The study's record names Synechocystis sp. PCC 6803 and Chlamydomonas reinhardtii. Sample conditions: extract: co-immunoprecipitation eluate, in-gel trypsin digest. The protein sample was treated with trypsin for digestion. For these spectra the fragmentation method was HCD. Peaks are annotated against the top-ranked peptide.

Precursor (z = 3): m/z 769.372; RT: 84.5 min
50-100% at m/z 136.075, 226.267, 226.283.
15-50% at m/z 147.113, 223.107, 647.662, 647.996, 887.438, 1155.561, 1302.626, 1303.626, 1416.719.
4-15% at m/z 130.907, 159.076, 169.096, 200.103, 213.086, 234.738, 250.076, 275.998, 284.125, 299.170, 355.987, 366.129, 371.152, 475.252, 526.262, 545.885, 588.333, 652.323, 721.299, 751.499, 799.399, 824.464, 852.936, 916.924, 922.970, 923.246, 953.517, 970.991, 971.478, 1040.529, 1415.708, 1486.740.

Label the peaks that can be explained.
m/z 136.075: Y immonium
m/z 647.996: y18+++ 13C
m/z 1303.626: y11+ 13C
m/z 1155.561: y10+
m/z 647.662: y18+++
m/z 1416.719: y12+ 13C
m/z 147.113: y1+
m/z 223.107: a2+
m/z 1302.626: y11+
m/z 526.262: internal-PASAQA
m/z 588.333: y5+
m/z 824.464: y7+
m/z 799.399: y14-NH3++
m/z 371.152: internal-SDPA
m/z 1486.740: y13+
m/z 1040.529: y9+
m/z 970.991: y18++
m/z 1415.708: y12+
m/z 366.129: b3+
m/z 475.252: y4+
m/z 169.096: internal-PA
m/z 159.076: internal-AS
m/z 284.125: internal-DPA
m/z 953.517: y8+
m/z 213.086: internal-DP
m/z 200.103: internal-AQ

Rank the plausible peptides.
YSDPASAQALFDSEHVIDNVK
Est. probability: 0.99
Runners-up: none in contention